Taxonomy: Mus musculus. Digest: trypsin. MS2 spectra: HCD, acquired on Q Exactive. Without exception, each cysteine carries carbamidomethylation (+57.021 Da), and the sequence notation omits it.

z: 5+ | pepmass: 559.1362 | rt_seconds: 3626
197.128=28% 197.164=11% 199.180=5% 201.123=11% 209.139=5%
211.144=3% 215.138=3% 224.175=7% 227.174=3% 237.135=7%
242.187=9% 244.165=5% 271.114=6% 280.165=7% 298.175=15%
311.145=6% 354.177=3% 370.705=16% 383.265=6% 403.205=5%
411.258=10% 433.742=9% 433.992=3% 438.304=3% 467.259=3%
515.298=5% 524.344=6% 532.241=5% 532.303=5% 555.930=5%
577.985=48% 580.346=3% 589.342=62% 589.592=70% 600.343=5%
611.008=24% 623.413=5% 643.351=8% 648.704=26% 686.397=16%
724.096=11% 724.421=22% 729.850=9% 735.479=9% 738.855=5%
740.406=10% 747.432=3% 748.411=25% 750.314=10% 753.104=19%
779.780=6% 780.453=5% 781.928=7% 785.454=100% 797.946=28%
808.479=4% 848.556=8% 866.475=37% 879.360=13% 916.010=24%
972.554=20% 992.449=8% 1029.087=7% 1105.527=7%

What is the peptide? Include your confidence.
KLPVPSLLLVHVCTRPLKPPGQVSR - almost certain

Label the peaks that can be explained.
197.13 → internal-PV
199.18 → internal-LL-28
201.12 → internal-SL
209.14 → internal-VH-28
211.14 → b4-17^2
224.18 → b2-18
227.17 → internal-LL
237.14 → internal-VH
242.19 → b2
280.17 → internal-PSL-18
298.18 → internal-PSL
370.71 → y7^2
411.26 → internal-PSLL
438.30 → b4
524.34 → internal-PSLLL
532.30 → y14^3
577.99 → y15^3
611.01 → y16^3
623.41 → internal-PSLLLV
643.35 → y6
648.70 → y17^3
686.40 → y18^3
724.10 → y19^3
735.48 → b7
740.41 → y7
748.41 → y13^2
753.10 → y20^3
785.45 → y21^3
797.95 → y14^2
848.56 → b8
866.48 → y15^2
916.01 → y16^2
972.55 → y17^2
1029.09 → y18^2

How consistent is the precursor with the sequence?
Calculated m/z: 559.1356; error: +1.0 ppm.

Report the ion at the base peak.
That's y21^3 at m/z 785.454, in other words the last 21 residues (PSLLLVHVCTRPLKPPGQVSR), charge 3+.

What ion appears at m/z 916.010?
Assignment for m/z 916.010: y16^2, i.e. the last 16 residues (VHVCTRPLKPPGQVSR), charge 2+.

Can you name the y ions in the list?
y6, y7, y13, y14, y15, y16, y17, y18, y19, y20 and y21.